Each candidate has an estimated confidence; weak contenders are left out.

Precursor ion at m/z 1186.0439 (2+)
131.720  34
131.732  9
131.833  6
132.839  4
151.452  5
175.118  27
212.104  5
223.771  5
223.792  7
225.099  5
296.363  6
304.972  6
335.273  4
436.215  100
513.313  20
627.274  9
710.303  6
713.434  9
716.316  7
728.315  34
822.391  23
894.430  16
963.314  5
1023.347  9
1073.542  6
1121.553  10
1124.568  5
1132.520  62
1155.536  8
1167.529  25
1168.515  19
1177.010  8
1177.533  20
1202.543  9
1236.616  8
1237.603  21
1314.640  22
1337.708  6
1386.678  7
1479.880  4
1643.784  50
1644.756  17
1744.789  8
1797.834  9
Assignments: 175.12 y1; 513.31 y4; 713.43 y6; 1073.54 y10; 1386.68 y13; 1643.78 y15; 822.39 y15^2; 1744.79 y16; 627.27 b6; 728.32 b7; 710.30 b7-18; 1177.53 parent-17^2
Top candidate: SVSESHTPC[Carbamidomethyl]PSESTGDTVPLQR
Match probability: 90%
Other possibilities: -
Theoretical neutral mass: 2370.0758 Da; Precursor error: -1.1 ppm; Matched intensity: 32%; From protein: TBC1 domain family member 22A (Tbc1d22a, Q8R5A6); Residues: 142-163; Protein's organism: Mus musculus; Stretches of unproven order: S1-H6, P8-C9, P10-E12, S13-D16, T17-V18, P19-Q21

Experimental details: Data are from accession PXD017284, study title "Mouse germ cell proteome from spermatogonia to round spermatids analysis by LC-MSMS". The sample was obtained from Mus musculus. Sample details: material: male germ cells; time: round spermatids; fraction: fraction 1. Cleaved with trypsin. Mass spectrometer Q Exactive HF, fragmentation HCD.